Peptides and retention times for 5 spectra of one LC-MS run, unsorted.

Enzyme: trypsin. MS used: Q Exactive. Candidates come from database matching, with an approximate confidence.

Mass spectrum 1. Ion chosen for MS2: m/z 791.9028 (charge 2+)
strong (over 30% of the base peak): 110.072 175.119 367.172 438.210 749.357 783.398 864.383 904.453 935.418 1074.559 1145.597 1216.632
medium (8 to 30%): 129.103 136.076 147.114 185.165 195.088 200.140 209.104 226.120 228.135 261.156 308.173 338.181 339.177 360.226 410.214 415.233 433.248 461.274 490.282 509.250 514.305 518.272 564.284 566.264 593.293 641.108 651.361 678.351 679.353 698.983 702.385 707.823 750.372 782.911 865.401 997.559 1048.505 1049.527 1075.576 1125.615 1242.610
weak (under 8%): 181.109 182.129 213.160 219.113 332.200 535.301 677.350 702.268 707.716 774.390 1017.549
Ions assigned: 110.072: imm H; 935.418: y8; 749.357: y6; 175.119: y1; 783.398: precursor-NH3++; 864.383: y7; 1048.505: y9; 338.181: y2; 518.272: b5-NH3; 782.911: precursor-H2O++; 678.351: y12++; 200.140: a2; 308.173: int IGH; 136.076: imm Y; 228.135: b2; 564.284: y4; 702.385: b7-NH3; 593.293: y10++; 1242.610: y11; 535.301: b5
Best hit: QVIGHLAN[+0.9840]ANPEYR
Certainty: confident, 99%
RT (min): 21.8

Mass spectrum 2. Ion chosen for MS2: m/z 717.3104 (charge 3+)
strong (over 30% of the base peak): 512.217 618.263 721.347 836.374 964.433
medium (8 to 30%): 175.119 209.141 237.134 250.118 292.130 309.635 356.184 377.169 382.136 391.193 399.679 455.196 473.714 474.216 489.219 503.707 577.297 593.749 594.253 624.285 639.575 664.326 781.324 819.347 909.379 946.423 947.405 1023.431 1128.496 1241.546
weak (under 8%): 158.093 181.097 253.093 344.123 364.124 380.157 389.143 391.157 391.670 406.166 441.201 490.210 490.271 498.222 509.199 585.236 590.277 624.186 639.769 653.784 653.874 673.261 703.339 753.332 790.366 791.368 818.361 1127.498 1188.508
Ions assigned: 836.374: y8; 721.347: y7; 964.433: y9; 512.217: b8++; 618.263: b5; 455.196: b7++; 781.324: b6; 1023.431: b8; 947.405: y9-NH3; 356.184: b3-H2O; 909.379: b7; 391.193: y3; 175.119: y1; 237.134: b2; 209.141: a2; 577.297: y5; 594.253: b9++ isotope; 489.219: b4; 946.423: y9-H2O; 593.749: b9++; 503.707: b8-NH3++; 664.326: y6; 292.130: int YQ; 819.347: y8-NH3; 1241.546: y11; 309.635: b5++; 474.216: y9-H2O++ isotope; 473.714: y9-H2O++; 382.136: int HDE; 1128.496: y10 isotope; 753.332: a6; 818.361: y8-H2O; 1127.498: y10; 703.339: y7-H2O; 253.093: int HD; 364.124: int HDE-H2O; 585.236: b9-NH3++; 158.093: y1-NH3
Best hit: HVHDEYQNYQN[+0.9840]GSSVSER
Certainty: confident, 99%
RT (min): 16.4

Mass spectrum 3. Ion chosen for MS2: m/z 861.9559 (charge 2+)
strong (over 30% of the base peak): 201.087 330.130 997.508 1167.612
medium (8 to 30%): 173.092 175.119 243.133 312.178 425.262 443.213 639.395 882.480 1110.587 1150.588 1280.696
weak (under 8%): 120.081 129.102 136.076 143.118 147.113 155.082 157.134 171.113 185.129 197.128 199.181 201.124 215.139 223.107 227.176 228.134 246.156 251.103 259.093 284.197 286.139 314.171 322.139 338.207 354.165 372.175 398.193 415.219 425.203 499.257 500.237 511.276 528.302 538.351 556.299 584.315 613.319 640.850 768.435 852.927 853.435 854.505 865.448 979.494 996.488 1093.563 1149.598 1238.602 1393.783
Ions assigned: 1167.612: y10; 330.130: b3; 201.087: b2; 997.508: y8; 1280.696: y11; 443.213: b4; 882.480: y7; 175.119: y1; 1110.587: y9; 173.092: a2; 425.262: y3; 639.395: y5; 312.178: y2; 243.133: int EL; 1150.588: y10-NH3; 415.219: a4; 215.139: int TI; 372.175: int EEL; 584.315: y10++; 538.351: y4; 640.850: y11++; 284.197: int LLG; 768.435: y6; 613.319: b6; 556.299: b5; 528.302: a5; 1393.783: y12; 259.093: int EE; 171.113: int LG; 354.165: int EEL-H2O; 286.139: int GLD; 853.435: precursor-NH3++; 197.128: int TI-H2O; 199.181: int LL-CO; 425.203: b4-H2O; 143.118: int LG-CO; 865.448: y7-NH3; 227.176: int LL; 1149.598: y10-H2O; 979.494: y8-H2O; 499.257: y8++; 1093.563: y9-NH3
Best hit: AEELLGLDNETILHR
Certainty: confident, 99%
RT (min): 37.6

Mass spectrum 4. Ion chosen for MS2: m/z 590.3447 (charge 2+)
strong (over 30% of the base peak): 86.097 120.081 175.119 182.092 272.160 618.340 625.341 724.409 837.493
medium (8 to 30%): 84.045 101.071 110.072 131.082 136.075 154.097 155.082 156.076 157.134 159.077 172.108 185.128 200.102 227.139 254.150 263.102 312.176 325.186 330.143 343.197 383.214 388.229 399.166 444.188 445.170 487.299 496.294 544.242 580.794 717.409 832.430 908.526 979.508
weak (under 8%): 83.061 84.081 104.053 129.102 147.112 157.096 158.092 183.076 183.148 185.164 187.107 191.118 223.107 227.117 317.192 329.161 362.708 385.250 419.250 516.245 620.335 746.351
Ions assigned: 86.097: imm L/I; 724.409: y6; 272.160: b3; 837.493: y7; 175.119: y1; 625.341: y5; 343.197: b4; 159.077: b2; 185.128: int AL; 908.526: y8; 157.134: int AL-CO; 110.072: imm H; 496.294: y4; 131.082: a2; 383.214: y3; 84.045: imm E-H2O; 312.176: y2; 254.150: b3-H2O; 325.186: b4-H2O; 362.708: y6++; 158.092: y1-NH3; 419.250: y7++
Best hit: SALALVELAHR
Certainty: confident, 99%
RT (min): 32.3

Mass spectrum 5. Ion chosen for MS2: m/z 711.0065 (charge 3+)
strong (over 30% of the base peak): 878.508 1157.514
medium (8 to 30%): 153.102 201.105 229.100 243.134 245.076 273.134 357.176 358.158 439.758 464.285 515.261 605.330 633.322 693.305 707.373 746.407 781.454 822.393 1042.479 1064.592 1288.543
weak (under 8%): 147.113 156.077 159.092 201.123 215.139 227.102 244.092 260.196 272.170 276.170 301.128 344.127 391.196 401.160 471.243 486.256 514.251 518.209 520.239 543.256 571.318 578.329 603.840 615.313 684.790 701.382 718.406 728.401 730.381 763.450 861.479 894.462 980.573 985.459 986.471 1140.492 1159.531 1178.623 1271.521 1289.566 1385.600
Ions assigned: 1157.514: y10; 746.407: b6; 633.322: b5; 693.305: y12++; 358.158: int DEI; 822.393: y7; 1042.479: y9; 1288.543: y11; 464.285: y4; 707.373: y6; 605.330: a5; 520.239: b4; 486.256: int KDEI; 276.170: b2; 471.243: int DEII; 260.196: y2; 1385.600: y12; 1140.492: y10-NH3; 344.127: int PMN[+0.9840]; 985.459: y8; 391.196: b3; 147.113: y1; 615.313: b5-H2O; 728.401: b6-H2O; 578.329: y5; 684.790: y12-NH3++; 1271.521: y11-NH3
Best hit: FKDEIIPMN[+0.9840]GYDENGFLK
Certainty: confident, 99%
RT (min): 42.8